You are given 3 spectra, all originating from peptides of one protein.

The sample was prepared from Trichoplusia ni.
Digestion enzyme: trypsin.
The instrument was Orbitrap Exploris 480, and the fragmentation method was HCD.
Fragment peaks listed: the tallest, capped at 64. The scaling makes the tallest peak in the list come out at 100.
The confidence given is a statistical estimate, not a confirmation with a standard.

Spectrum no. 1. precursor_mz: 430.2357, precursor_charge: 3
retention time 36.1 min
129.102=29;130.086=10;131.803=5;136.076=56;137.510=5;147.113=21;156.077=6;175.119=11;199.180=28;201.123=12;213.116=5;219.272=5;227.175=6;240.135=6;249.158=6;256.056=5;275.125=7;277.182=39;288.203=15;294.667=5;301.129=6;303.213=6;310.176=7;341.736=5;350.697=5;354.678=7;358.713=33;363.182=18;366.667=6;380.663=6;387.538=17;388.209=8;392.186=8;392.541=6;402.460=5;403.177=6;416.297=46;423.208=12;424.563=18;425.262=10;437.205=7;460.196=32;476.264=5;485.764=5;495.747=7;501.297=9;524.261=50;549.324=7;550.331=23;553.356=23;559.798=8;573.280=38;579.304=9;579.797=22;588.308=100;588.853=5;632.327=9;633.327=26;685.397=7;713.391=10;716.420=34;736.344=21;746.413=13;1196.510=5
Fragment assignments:
147.113  y1 +K
303.213  y2 +R
416.297  y3 +L
553.356  y4 +H
277.182  y4^2
716.420  y5 +Y
358.713  y5^2
559.798  y8^2 +MRN[Deamidated]
588.308  y9^2 +G
392.541  y9^3
573.280  b5
736.344  b6 +Y
437.205  b7^2 +H
129.102  y1-H2O
130.086  y1-NH3
485.764  y7-NH3^2
579.797  y9-NH3^2
424.563  precursor-NH3^3
301.129  internal YH
403.177  internal MRN[Deamidated]
460.196  internal GMRN[Deamidated]
136.076  imm. Y
Peptide matches:
1. LGMRN[Deamidated]YHLRK, 0.99

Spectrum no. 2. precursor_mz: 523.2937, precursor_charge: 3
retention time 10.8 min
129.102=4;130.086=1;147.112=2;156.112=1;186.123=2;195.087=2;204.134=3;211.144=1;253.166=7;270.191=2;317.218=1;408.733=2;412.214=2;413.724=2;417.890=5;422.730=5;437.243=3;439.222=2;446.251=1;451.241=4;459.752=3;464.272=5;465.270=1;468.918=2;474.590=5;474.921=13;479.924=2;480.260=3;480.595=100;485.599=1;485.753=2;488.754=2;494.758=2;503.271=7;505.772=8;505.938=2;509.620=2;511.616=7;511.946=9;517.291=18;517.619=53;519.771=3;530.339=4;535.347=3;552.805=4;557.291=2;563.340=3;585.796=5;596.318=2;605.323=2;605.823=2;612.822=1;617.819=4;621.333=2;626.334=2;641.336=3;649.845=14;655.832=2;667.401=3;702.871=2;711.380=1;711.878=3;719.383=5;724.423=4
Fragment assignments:
147.112  y1 +K
204.134  y2 +G
317.218  y3 +I
530.339  y5 +GR
667.401  y6 +H
724.423  y7 +G
459.752  y8^2 +H[Carbamidomethyl]
503.271  y9^2 +S
552.805  y10^2 +V
621.333  y11^2 +H
649.845  y12^2 +G
485.599  y13^3 +R
270.191  b2 +LR
464.272  b4 +GH
563.340  b5 +V
422.730  b7^2 +SH[Carbamidomethyl]
451.241  b8^2 +G
519.771  b9^2 +H
626.334  b11^2 +GR
711.380  b13^2 +IG
129.102  y1-H2O
130.086  y1-NH3
186.123  y2-H2O
494.758  y9-NH3^2
612.822  y11-NH3^2
641.336  y12-NH3^2
719.383  y13-NH3^2
253.166  b2-NH3
413.724  b7-H2O^2
617.819  b11-NH3^2
702.871  b13-NH3^2
535.347  a5
517.291  precursor-H2O^3
517.619  precursor-NH3^3
195.087  internal GH
Peptide matches:
1. LRGHVSH[Carbamidomethyl]GHGRIGK, 0.90

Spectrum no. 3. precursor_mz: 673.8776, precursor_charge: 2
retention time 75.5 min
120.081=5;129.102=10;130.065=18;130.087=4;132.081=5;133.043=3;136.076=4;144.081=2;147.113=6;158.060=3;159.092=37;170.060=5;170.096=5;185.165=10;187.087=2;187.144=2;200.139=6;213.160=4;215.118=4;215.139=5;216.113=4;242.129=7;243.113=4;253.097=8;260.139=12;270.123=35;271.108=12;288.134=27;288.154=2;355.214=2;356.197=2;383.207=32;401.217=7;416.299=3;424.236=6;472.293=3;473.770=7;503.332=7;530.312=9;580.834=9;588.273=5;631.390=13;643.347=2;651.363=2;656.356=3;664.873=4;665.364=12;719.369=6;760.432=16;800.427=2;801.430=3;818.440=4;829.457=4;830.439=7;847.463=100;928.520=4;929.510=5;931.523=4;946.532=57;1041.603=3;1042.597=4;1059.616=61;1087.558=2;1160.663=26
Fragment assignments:
147.113  y1 +K
416.299  y3 +RL
503.332  y4 +S
631.390  y5 +Q
760.432  y6 +E
847.463  y7 +S
424.236  y7^2
946.532  y8 +V
473.770  y8^2
1059.616  y9 +L
530.312  y9^2
1160.663  y10 +T
580.834  y10^2
288.134  b2 +WT
401.217  b3 +L
1087.558  b9
129.102  y1-H2O
130.087  y1-NH3
829.457  y7-H2O
830.439  y7-NH3
928.520  y8-H2O
929.510  y8-NH3
1041.603  y9-H2O
1042.597  y9-NH3
270.123  b2-H2O
383.207  b3-H2O
260.139  a2
664.873  precursor-H2O^2
665.364  precursor-NH3^2
185.165  internal LV-CO
187.144  internal TL-CO
213.160  internal LV
215.139  internal TL
159.092  imm. W
Peptide matches:
1. WTLVSEQSRLK, 0.99

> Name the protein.
Large ribosomal subunit protein uL15 (LOC113508582, A0A7E5X521).

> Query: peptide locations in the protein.
LRGHVSHGHGRIGK (11-24), LGMRNYHLRK (56-65), WTLVSEQSRLK (79-89).

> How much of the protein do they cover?
Covered: 35 of 148 residues = 24%.